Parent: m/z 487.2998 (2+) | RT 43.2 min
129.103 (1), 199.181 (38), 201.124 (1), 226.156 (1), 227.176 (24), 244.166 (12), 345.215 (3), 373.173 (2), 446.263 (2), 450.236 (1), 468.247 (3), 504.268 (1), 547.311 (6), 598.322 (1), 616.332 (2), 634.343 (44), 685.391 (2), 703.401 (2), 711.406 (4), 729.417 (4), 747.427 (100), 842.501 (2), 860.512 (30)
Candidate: ILISTTTPK (99%)
Error: -0.5 ppm; Share of listed intensity explained: 95%; Bonds covered: 7 of 8; From protein: Myoregulin (MRLN, P0DMT0); Position in protein: 7-15; Protein's organism: Homo sapiens; Neutral mass: 972.585 Da; Order not shown by the fragments: P8-K9
Peak assignments: 129.10 y1-18 | 199.18 a2 | 201.12 internal-IS | 226.16 y2-18 | 227.18 b2 | 244.17 y2 | 345.22 y3 | 446.26 y4 | 547.31 y5 | 616.33 y6-18 | 634.34 y6 | 729.42 y7-18 | 747.43 y7 | 842.50 y8-18 | 860.51 y8

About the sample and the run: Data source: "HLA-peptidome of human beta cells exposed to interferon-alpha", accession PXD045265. Material from Homo sapiens was analysed. Protease: none. Data acquired on Q Exactive HF.